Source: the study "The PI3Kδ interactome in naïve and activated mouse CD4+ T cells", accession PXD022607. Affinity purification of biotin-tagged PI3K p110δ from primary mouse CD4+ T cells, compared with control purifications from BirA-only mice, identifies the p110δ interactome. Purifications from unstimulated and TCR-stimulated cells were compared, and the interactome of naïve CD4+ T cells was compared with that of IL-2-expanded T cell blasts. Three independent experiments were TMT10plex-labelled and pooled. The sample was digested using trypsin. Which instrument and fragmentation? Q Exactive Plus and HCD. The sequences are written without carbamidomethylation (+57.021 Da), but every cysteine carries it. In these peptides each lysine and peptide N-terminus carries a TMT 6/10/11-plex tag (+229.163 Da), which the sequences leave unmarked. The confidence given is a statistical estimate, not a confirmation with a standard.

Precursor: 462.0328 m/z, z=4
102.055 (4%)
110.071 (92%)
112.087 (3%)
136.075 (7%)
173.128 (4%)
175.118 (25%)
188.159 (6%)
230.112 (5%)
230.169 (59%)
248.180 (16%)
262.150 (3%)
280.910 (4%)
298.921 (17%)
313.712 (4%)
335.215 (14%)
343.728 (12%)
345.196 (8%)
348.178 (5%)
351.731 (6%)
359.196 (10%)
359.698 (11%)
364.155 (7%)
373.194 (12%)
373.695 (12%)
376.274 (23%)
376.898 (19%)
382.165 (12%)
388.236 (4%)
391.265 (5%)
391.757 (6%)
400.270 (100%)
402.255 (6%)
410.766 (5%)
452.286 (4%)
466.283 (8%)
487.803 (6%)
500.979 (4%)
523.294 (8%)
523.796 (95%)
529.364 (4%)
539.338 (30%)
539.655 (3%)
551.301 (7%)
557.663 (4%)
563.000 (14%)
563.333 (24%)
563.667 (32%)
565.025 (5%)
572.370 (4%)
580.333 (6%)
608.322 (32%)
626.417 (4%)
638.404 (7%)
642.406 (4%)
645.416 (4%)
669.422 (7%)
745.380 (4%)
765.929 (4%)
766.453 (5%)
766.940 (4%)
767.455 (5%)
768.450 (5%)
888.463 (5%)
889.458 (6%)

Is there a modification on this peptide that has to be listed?
The answer is no.

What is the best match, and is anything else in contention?
DKTQDLPGKR
Confidence in the match: near certain, 99%
Alternatives: nothing close

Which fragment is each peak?
400.270,y5^2
523.796,b5^2
230.169,intact tag
175.118,y1
563.333,y8-H2O^2
335.215,y4-NH3^2
343.728,y4^2
466.283,b4^2
345.196,b1
669.422,y4-NH3
351.731,b2^2
580.333,b6^2
391.757,y5-NH3^2
402.255,b3^2
500.979,y9^3
572.370,y3-NH3
112.087,Imm-R-NH3

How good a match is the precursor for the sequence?
The mass error is -3.6 ppm, as the calculated m/z is 462.0345.

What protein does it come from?
Rho guanine nucleotide exchange factor 18 (Arhgef18, Q6P9R4), residues 321 to 330.

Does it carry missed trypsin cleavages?
The enzyme failed to cut after K2 and K9, giving a count of 2.

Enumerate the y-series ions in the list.
y1, y4, y5 and y9.